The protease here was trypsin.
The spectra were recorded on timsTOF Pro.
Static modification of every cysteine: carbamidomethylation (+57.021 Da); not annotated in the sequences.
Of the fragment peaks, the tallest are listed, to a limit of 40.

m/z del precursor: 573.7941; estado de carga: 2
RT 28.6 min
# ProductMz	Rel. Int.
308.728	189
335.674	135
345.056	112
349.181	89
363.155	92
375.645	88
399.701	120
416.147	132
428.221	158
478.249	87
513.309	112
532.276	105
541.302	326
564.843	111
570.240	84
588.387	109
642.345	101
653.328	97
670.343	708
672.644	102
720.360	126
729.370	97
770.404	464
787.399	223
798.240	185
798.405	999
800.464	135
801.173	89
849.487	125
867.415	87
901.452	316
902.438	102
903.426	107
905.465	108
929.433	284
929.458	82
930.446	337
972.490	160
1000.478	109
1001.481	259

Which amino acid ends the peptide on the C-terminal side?
Lysine, symbol K.

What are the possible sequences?
RPSSLEQMAK (confidence 0.99)

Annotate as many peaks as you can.
335.674 (b6++), 349.181 (y3), 399.701 (b7++), 428.221 (b4), 513.309 (a5), 541.302 (b5), 653.328 (b6-NH3), 670.343 (b6), 770.404 (a7), 798.405 (b7), 901.452 (a8), 929.458 (b8), 972.490 (y9-H2O), 1000.478 (b9)

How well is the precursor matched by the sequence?
That is an error of -11.0 ppm, since the calculated m/z is 573.8004.